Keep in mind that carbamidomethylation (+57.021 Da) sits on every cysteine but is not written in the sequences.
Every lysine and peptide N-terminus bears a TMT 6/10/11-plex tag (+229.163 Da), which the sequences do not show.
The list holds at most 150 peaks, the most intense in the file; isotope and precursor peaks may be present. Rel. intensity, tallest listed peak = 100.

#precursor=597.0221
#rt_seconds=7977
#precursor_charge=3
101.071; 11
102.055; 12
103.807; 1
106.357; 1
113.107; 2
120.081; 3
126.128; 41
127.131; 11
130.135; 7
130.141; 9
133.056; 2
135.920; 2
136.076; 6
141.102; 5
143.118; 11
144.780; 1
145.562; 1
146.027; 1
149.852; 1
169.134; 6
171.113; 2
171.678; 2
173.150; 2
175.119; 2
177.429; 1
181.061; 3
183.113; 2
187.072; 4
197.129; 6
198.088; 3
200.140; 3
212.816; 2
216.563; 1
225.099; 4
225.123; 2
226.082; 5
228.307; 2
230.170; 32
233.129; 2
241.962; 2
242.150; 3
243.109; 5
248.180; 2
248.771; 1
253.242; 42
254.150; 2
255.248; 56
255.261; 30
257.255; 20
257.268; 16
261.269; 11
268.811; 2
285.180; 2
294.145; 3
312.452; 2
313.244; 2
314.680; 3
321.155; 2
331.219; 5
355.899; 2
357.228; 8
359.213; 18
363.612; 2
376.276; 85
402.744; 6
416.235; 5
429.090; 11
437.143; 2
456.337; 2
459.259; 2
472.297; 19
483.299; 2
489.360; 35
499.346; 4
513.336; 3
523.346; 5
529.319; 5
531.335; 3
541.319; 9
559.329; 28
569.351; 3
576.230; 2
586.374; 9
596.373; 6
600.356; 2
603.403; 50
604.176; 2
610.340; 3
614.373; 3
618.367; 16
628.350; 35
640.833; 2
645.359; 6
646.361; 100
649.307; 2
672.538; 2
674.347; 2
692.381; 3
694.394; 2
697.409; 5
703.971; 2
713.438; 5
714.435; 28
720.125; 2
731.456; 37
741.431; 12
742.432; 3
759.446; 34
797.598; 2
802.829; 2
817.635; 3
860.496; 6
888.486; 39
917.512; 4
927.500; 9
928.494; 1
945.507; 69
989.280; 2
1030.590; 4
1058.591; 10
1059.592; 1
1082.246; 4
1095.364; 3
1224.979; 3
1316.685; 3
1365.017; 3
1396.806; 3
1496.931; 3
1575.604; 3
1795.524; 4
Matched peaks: y1 at 376.28, y2 at 489.36, y3 at 603.40, y4 at 731.46, b1 at 359.21, b2 at 472.30, b3 at 559.33, b4 at 646.36, b5 at 759.45, b6 at 888.49, b7 at 945.51, b8 at 1058.59, y3-NH3 at 586.37, y4-NH3 at 714.44, b3-H2O at 541.32, b4-H2O at 628.35, b5-H2O at 741.43, b7-H2O at 927.50, a1 at 331.22, a3 at 531.34, a4 at 618.37, a6 at 860.50, a7 at 917.51, a8 at 1030.59, GL-CO internal at 143.12, GL internal at 171.11, EG internal at 187.07, LQ internal at 242.15, QN internal at 243.11, imm Q at 101.07, imm E at 102.06, cleaved tag at 230.17, reporter at 126.13, reporter at 127.13, reporter at 130.14, reporter at 130.14, b5-H2O iso1 at 742.43, b8 iso1 at 1059.59
Possible sequences:
1. ELSSIEGLQNLK 99%
Mods: only the fixed ones
Theoretical neutral mass: 1788.0399 Da
Matched intensity: 66%
Bond coverage: 11 of 11
Measured neutral mass: 1788.044 Da
Residues the ladder does not order: none

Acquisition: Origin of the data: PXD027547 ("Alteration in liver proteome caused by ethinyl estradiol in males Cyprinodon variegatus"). Sample species: Cyprinodon variegatus. Conditions of this sample: run type: fraction series; material: liver; sex: male; TMT mix: 5 ethinyl estradiol 100 ng/L pools and 5 solvent control (DMSO) pools; time: 7 days exposure. Proteolysis was carried out with trypsin. The instrument used was LTQ Orbitrap Elite.